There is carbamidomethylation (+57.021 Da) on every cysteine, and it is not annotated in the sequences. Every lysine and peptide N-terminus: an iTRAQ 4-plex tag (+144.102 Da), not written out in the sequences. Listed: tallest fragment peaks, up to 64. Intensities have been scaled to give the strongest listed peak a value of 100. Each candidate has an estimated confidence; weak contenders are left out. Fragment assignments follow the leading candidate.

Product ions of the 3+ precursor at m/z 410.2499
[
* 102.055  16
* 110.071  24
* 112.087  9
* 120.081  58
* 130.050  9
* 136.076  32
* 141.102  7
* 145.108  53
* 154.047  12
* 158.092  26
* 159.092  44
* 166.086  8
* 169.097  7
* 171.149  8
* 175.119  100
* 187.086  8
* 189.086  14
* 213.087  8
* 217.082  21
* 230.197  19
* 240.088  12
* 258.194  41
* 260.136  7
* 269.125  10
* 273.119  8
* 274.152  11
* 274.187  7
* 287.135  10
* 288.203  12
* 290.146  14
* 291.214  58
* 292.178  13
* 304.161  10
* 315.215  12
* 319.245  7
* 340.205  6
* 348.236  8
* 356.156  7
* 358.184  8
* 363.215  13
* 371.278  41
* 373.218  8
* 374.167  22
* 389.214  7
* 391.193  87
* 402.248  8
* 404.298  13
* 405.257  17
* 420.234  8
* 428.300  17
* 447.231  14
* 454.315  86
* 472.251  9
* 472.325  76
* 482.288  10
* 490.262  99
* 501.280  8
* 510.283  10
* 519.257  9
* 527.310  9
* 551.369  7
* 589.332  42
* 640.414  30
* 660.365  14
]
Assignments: 175.119 is y1 +R, 304.161 is y2 +E, 391.193 is y3 +S, 490.262 is y4 +V, 589.332 is y5 +V, 660.365 is y6 +A, 258.194 is b1 +L, 371.278 is b2 +I, 472.325 is b3 +T, 640.414 is b5 +PA, 158.092 is y1-NH3, 287.135 is y2-NH3, 374.167 is y3-NH3, 472.251 is y4-H2O, 454.315 is b3-H2O, 551.369 is b4-H2O, 230.197 is a1, 141.102 is internal-PA-CO, 169.097 is internal-PA, 189.086 is internal-SE-CO, 217.082 is internal-SE, 102.055 is E immonium, 112.087 is R-NH3 immonium, 145.108 is cleaved tag
Peptide matches: {"LITPAVVSER": 0.99}
Formula: C52[13C]3H97N14[15N]O16
Theoretical neutral mass: 1227.7309 Da
Precursor mass error: -2.4 ppm
Matched intensity: 60%
Cleavages seen: 9 of 9
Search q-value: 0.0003
Taxon: Mus musculus
Observed mass: 1227.728 Da
Order not shown by the fragments: none

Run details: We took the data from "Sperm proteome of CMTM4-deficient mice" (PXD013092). Sample origin: Mus musculus. Sample details: material: sperm; itraq mix: Cmtm4 knockout and wild type. The sample was digested using trypsin. MS/MS acquired on Q Exactive.